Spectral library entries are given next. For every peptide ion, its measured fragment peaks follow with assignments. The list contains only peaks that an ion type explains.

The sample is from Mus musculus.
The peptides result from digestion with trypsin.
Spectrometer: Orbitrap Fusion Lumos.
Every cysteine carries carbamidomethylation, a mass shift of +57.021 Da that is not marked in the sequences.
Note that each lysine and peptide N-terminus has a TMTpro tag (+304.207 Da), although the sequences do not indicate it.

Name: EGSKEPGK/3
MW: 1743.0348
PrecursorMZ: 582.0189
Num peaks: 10
303.200 9 y3++
305.214 36 cleaved tag
406.262 8 a1+
434.257 20 b1+
451.320 89 y1+
508.341 14 y2+
605.394 100 y3+
655.899 9 y7++
734.436 10 y4+
1010.612 8 b4+
Posterior probability: 0.99

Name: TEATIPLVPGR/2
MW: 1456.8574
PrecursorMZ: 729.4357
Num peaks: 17
175.119 80 y1+
305.214 81 cleaved tag
312.166 77 y3-NH3+
329.193 100 y3+
406.261 30 b1+
428.261 17 y4+
535.304 25 b2+
606.341 31 b3+
638.398 85 y6+
689.378 46 b4-H2O+
707.389 75 b4+
751.481 23 y7+
802.462 31 b5-H2O+
820.472 77 b5+
923.565 60 y9+
1030.607 18 b7+
1052.607 33 y10+
Posterior probability: 0.99

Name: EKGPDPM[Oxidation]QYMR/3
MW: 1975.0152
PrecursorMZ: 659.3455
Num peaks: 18
136.075 2 imm Y
158.092 4 y1-NH3+
175.118 14 y1+
289.132 3 y2-NH3+
305.214 7 cleaved tag
406.261 2 a1+
433.782 3 b2++
434.256 4 b1+
452.195 2 y3-NH3+
462.292 2 b3++
469.222 2 y3+
597.279 2 y4+
638.011 6 precursor-CH4SO+++
777.369 100 y6-CH4SO+
841.367 12 y6+
989.445 2 y8-CH4SO+
1046.467 3 y9-CH4SO+
1135.657 21 b5+
Posterior probability: 0.99